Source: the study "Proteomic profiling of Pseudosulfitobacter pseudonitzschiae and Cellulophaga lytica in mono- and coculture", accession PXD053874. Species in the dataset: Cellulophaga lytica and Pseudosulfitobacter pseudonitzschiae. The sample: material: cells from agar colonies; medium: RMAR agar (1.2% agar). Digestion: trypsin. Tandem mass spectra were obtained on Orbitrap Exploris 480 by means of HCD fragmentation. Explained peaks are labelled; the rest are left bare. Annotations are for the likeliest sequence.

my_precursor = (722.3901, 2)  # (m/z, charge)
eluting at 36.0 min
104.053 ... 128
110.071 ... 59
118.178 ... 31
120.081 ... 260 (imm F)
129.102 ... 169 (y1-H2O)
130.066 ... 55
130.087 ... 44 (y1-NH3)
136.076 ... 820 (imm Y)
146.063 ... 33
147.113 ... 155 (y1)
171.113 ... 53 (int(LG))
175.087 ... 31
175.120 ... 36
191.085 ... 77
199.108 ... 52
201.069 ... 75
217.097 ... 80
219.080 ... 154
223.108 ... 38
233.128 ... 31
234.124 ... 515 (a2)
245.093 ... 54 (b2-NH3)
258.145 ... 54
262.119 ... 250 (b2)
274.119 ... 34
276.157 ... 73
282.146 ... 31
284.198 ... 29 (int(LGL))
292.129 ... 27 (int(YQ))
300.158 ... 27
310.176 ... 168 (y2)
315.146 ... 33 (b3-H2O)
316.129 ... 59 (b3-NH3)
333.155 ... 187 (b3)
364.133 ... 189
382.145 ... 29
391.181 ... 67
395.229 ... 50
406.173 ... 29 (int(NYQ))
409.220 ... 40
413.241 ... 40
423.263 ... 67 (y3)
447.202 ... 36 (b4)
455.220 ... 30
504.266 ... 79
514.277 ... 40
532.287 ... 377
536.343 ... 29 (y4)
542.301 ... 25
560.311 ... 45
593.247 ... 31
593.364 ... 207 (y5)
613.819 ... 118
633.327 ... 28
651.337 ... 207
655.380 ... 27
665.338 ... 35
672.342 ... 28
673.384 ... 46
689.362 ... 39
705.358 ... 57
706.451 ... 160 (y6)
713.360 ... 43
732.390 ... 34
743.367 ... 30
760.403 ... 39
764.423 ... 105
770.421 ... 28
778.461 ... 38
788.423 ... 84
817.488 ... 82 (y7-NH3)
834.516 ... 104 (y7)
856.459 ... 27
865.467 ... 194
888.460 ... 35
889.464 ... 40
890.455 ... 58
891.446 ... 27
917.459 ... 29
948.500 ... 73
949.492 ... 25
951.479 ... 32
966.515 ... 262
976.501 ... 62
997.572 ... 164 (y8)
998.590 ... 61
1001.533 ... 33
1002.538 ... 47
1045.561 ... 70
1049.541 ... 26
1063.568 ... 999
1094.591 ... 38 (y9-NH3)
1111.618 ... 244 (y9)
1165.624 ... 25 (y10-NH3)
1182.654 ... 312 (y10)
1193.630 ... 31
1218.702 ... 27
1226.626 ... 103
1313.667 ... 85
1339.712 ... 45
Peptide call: NFANYQLGLIYK
Match confidence: 99%
Mods: none | Chemical formula: C69H102N16O18 | Calculated mass: 1442.7558 Da | From protein: TPR domain protein (Celly_1384, F0RHU7) | Residues: 551-562 | Species: Cellulophaga lytica
Looks chimeric with: MSYPTTIFLDEK, charge 2, m/z 722.86; its peaks: b2 219.080, y2 276.157, b3 382.145, y3 391.181, y4 504.266, y5 651.337, y6 764.423, y7 865.467, y8 966.515, y9 1063.568, y10 1226.626, y11 1313.667